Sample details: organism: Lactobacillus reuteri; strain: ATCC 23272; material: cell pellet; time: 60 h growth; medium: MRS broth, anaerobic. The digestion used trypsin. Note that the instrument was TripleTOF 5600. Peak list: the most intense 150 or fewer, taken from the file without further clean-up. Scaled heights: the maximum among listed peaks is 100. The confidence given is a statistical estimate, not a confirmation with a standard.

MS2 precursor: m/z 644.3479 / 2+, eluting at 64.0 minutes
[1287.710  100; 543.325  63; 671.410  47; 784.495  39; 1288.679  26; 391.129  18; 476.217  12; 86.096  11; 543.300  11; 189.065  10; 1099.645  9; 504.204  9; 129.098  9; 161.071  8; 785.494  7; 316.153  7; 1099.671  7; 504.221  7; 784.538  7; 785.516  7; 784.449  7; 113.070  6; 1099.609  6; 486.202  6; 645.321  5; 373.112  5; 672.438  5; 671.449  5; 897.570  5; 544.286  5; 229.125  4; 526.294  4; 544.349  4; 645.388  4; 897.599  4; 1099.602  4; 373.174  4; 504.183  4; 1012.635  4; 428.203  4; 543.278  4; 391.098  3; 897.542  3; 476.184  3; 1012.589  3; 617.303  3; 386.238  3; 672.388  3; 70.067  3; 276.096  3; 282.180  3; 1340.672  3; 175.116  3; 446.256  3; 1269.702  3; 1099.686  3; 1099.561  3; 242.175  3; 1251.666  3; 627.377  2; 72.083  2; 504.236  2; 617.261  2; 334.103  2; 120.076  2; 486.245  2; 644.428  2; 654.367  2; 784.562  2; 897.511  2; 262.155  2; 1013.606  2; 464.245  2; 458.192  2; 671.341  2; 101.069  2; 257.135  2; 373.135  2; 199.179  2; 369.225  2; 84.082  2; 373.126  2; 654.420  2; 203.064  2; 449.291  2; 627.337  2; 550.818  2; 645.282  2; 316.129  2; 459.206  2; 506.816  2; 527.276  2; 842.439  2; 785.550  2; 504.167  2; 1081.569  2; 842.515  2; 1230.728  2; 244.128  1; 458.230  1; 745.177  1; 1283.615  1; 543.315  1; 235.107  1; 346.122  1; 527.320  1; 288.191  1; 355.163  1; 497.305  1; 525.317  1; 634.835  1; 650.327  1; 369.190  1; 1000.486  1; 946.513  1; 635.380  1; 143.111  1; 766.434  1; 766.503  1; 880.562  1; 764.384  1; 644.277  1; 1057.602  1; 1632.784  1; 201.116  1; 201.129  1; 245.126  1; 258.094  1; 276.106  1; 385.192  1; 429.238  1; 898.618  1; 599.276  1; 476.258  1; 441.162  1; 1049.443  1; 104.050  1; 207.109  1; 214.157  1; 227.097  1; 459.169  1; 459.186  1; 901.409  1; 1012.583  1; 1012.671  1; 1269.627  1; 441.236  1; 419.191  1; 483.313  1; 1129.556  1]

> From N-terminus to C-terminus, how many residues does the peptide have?
Residue count: 12.

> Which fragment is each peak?
175.116: y1 | 262.155: y2 | 446.256: y4 | 543.325: y5 | 671.410: y6 | 784.495: y7 | 897.599: y8 | 449.291: y8^2 | 1012.635: y9 | 506.816: y9^2 | 1099.645: y10 | 1230.728: y11 | 189.065: b2 | 276.096: b3 | 391.129: b4 | 504.204: b5 | 617.303: b6 | 842.439: b8 | 245.126: y2-17 | 429.238: y4-17 | 525.317: y5-18 | 526.294: y5-17 | 654.367: y6-17 | 766.503: y7-18 | 880.562: y8-17 | 258.094: b3-18 | 373.112: b4-18 | 486.202: b5-18 | 599.276: b6-18 | 161.071: a2 | 476.217: a5 | 1287.710: precursor | 203.064: internal-SD | 282.180: internal-PAL | 316.153: internal-SDI | 334.103: internal-MSD | 70.067: P immonium | 84.082: K-17 immonium | 86.096: L/I immonium | 104.050: M immonium | 785.494: y7 13C

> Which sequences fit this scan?
GMSDIIKPALSR, probability 0.99

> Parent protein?
ATPase AAA-2 domain protein (Lreu_0045, A5VHJ7, Limosilactobacillus reuteri), residues 214 to 225.